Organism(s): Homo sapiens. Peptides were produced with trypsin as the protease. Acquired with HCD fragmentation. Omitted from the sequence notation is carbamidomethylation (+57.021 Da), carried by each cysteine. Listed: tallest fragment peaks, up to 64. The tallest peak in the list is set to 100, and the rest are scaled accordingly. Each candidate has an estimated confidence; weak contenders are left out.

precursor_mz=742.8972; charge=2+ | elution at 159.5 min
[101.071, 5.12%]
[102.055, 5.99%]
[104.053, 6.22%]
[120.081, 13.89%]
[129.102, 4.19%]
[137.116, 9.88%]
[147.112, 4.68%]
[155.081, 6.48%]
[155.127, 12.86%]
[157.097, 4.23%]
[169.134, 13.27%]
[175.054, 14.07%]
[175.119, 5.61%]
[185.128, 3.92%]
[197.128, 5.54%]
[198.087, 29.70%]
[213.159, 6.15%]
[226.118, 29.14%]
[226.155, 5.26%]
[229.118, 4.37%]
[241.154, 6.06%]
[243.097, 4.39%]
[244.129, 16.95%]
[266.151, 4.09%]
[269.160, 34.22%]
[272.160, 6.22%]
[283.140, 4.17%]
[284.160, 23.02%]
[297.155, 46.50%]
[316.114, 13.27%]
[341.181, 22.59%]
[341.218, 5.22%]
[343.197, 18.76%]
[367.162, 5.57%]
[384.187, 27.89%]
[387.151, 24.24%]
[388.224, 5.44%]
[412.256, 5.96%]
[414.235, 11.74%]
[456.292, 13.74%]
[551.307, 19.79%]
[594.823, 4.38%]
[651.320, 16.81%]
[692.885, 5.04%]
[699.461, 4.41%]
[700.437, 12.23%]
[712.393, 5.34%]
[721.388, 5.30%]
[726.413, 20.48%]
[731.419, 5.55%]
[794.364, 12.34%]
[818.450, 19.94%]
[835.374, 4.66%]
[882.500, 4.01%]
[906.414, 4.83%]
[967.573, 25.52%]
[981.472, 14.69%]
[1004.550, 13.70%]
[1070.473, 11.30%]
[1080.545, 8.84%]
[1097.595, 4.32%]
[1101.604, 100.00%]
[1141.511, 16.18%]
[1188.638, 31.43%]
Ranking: {"[Carbamyl]-GPVSPSVSFQPLAR": "99%"}
Modifications: carbamylation on the N-terminus
Chemical formula: C66H105N19O20
Precursor mass error: +1.0 ppm
Share of listed intensity explained: 53%
Protein: Mitochondrial antiviral-signaling protein (MAVS, Q7Z434)
Protein positions: 219-232
Organism: Homo sapiens
Neutral mass: 1483.780 Da
Order not fixed by the main ion series: S6-V7, F9-Q10, P11-A13
Explained peaks:
[101.071, 5.12%] "immonium Q"
[102.055, 5.99%] "?"
[104.053, 6.22%] "?"
[120.081, 13.89%] "immonium F"
[129.102, 4.19%] "?"
[137.116, 9.88%] "?"
[147.112, 4.68%] "?"
[155.081, 6.48%] "?"
[155.127, 12.86%] "?"
[157.097, 4.23%] "?"
[169.134, 13.27%] "internal PV-CO"
[175.054, 14.07%] "?"
[175.119, 5.61%] "y1"
[185.128, 3.92%] "internal LA"
[197.128, 5.54%] "internal PV"
[198.087, 29.70%] "b2"
[213.159, 6.15%] "?"
[226.118, 29.14%] "internal QP"
[226.155, 5.26%] "?"
[229.118, 4.37%] "?"
[241.154, 6.06%] "?"
[243.097, 4.39%] "?"
[244.129, 16.95%] "?"
[266.151, 4.09%] "internal PVS-H2O"
[269.160, 34.22%] "a3"
[272.160, 6.22%] "?"
[283.140, 4.17%] "?"
[284.160, 23.02%] "internal PVS"
[297.155, 46.50%] "b3"
[316.114, 13.27%] "?"
[341.181, 22.59%] "?"
[341.218, 5.22%] "?"
[343.197, 18.76%] "?"
[367.162, 5.57%] "?"
[384.187, 27.89%] "b4"
[387.151, 24.24%] "?"
[388.224, 5.44%] "?"
[412.256, 5.96%] "?"
[414.235, 11.74%] "?"
[456.292, 13.74%] "y4"
[551.307, 19.79%] "y10^2"
[594.823, 4.38%] "y11^2"
[651.320, 16.81%] "?"
[692.885, 5.04%] "y13^2"
[699.461, 4.41%] "?"
[700.437, 12.23%] "?"
[712.393, 5.34%] "?"
[721.388, 5.30%] "?"
[726.413, 20.48%] "?"
[731.419, 5.55%] "y6"
[794.364, 12.34%] "?"
[818.450, 19.94%] "y7"
[835.374, 4.66%] "?"
[882.500, 4.01%] "?"
[906.414, 4.83%] "?"
[967.573, 25.52%] "?"
[981.472, 14.69%] "?"
[1004.550, 13.70%] "y9"
[1070.473, 11.30%] "?"
[1080.545, 8.84%] "?"
[1097.595, 4.32%] "?"
[1101.604, 100.00%] "y10"
[1141.511, 16.18%] "?"
[1188.638, 31.43%] "y11"